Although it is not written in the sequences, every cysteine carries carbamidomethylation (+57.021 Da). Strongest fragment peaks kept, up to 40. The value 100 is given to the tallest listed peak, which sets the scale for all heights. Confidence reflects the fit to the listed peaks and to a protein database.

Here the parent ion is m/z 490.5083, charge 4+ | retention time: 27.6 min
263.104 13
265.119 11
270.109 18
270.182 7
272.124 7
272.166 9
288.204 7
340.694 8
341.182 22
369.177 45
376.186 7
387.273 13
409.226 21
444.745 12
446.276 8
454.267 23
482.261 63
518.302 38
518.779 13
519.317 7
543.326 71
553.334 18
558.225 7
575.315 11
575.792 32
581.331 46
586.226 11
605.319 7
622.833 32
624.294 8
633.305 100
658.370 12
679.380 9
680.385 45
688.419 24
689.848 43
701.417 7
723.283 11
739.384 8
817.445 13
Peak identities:
633.31 y11++
543.33 y5
482.26 b5
581.33 b6
369.18 b4
680.39 y6
689.85 y12++
575.79 y10++
454.27 a5
341.18 a4
409.23 y7++
553.33 a6
270.11 b3
817.45 y7
263.10 int. DF
444.75 y8++
272.17 y5++
739.38 y13++
340.69 y6++
446.28 y4
624.29 y11-H2O++
270.18 int. GVL
272.12 int. DGV
Proposed sequence: PDGVLVIDDFAHHPTAVR (secure)
Modifications: none; Formula: C88H135N25O26; Monoisotopic mass: 1958.0010 Da; Mass error: +1.6 ppm; Backbone bonds with an ion: 11 of 17; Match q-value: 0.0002; Protein match: UDP-N-acetylmuramate:L-alanyl-gamma-D-glutamyl-meso-diaminopimelate ligase (mpl, Q1DB17); Residues: 329-346; Organism: Myxococcus xanthus; Termini: one end was not made by the enzyme; Order not fixed by the main ion series: P1-G3, D9-F10, T15-R18

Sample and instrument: Derived from Myxococcus xanthus DK 1622. Recorded for this sample: strain: DK1622 background; material: cells. For digestion, trypsin was used. Fragmentation: HCD; instrument: Orbitrap Exploris 480.